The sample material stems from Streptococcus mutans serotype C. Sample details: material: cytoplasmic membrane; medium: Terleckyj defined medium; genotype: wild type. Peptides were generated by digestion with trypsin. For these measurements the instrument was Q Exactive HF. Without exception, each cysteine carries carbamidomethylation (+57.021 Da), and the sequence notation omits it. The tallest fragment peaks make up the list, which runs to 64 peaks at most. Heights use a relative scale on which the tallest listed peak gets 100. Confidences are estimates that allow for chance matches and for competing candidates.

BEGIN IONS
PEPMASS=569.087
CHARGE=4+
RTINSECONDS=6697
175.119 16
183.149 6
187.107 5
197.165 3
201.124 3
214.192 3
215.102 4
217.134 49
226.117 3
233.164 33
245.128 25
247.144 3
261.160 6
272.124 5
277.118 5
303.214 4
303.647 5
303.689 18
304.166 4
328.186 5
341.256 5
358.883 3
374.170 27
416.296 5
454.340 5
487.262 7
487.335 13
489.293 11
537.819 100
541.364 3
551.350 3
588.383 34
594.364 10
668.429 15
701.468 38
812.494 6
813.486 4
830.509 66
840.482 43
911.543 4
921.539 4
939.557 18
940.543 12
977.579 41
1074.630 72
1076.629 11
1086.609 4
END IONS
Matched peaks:
175.119  y1 +R
303.214  y2 +K
416.296  y3 +I
487.335  y4 +A
588.383  y5 +T
701.468  y6 +L
830.509  y7 +E
977.579  y8 +F
489.293  y8^2
1074.630  y9 +P
537.819  y9^2
358.883  y9^3
594.364  y10^2 +L
341.256  b3 +KIV
454.340  b4 +L
668.429  b6 +DV
840.482  b8 +DG
939.557  b9 +V
812.494  y7-H2O
813.486  y7-NH3
551.350  b5-H2O
921.539  b9-H2O
214.192  a2
187.107  int(DV-CO)
215.102  int(DV)
217.134  int(PF-CO)
233.164  int(FL-CO)
245.128  int(PF)
247.144  int(VF)
261.160  int(FL)
272.124  int(VDG)
277.118  int(FE)
304.166  int(GVF)
328.186  int(VLD)
374.170  int(PFE)
Rank 1: KIVLDVDGVFLPFELTAIKR
Est. probability: 99%
Could also be: nothing close
Modified residues: none; Bond coverage: 15 of 19; Observed mass: 2272.319 Da; Order taken from the database: K1-V3, D5-V6, D7-G8